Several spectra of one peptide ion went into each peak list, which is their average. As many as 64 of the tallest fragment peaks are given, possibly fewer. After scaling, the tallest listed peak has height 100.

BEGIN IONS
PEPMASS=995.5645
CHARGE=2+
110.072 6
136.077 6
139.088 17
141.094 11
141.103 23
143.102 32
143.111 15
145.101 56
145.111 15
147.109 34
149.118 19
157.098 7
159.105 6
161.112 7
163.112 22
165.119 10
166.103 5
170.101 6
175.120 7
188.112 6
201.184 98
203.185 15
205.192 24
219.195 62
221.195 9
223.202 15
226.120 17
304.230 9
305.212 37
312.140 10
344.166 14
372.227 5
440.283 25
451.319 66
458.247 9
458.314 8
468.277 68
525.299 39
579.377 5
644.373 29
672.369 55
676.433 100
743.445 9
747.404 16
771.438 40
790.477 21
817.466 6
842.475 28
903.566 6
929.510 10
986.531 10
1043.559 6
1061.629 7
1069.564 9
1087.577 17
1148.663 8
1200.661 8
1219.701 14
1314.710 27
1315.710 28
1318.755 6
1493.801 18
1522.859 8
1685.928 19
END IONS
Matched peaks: 451.32 y1 +K[iTRAQ8plex], 579.38 y2 +Q, 676.43 y3 +P, 790.48 y4 +N, 903.57 y5 +L, 1061.63 y7 +GT, 1148.66 y8 +S, 1219.70 y9 +A, 1522.86 y12 +GFV, 468.28 b1 +[iTRAQ8plex]-Y, 525.30 b2 +G, 672.37 b3 +F, 771.44 b4 +V, 842.48 b5 +A, 929.51 b6 +S, 986.53 b7 +G, 1087.58 b8 +T, 1200.66 b9 +L, 1314.71 b10 +N, 1069.56 b8-H2O, 440.28 a1, 644.37 a3, 743.45 a4, 226.12 PQ internal, 136.08 imm(Y), 305.21 whole tag, 1315.71 b10 13C
Possible identities:
* [iTRAQ8plex]-YGFVASGTLNPQK[iTRAQ8plex] [99%]
Modified residues: an iTRAQ 8-plex tag on the N-terminus and an iTRAQ 8-plex tag on K13
Bond coverage: 12 of 12
Source protein: L-asparaginase 2 (ansB, P00805)
Location: 311-323
Protein's organism: Escherichia coli

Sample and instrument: Sample origin: Escherichia coli. MS2 fragmentation method: HCD.